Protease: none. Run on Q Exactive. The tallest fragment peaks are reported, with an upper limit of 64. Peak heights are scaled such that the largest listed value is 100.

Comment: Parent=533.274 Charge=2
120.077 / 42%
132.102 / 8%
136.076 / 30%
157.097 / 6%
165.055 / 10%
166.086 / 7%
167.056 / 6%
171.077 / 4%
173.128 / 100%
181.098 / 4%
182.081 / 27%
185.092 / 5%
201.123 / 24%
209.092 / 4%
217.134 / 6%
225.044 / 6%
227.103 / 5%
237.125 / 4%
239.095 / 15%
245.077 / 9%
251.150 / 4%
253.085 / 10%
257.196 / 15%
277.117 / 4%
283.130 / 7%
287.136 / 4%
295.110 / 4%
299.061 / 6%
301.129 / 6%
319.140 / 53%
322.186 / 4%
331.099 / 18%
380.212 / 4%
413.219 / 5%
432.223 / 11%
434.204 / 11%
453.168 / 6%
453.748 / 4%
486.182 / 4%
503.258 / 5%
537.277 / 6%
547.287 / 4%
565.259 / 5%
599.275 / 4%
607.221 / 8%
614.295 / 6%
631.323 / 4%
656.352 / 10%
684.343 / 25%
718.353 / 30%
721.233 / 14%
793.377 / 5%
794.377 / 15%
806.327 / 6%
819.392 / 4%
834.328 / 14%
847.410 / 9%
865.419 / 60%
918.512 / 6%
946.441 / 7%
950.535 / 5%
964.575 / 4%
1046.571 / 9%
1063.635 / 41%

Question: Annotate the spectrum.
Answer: 182.081 -> y1; 319.140 -> y2; 432.223 -> y3; 503.258 -> y4; 631.323 -> y5; 718.353 -> y6; 865.419 -> y7; 201.123 -> b2; 301.129 -> y2-H2O; 614.295 -> y5-NH3; 847.410 -> y7-H2O; 173.128 -> a2; 251.150 -> int. IH; 287.136 -> int. SQA; 322.186 -> int. AIH; 434.204 -> int. FSQA; 136.076 -> immonium Y

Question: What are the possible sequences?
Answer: TVFSQAIHY (very high, 99%)

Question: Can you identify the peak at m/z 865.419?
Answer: m/z 865.419, ion y7, the last 7 residues (FSQAIHY), charge 1+.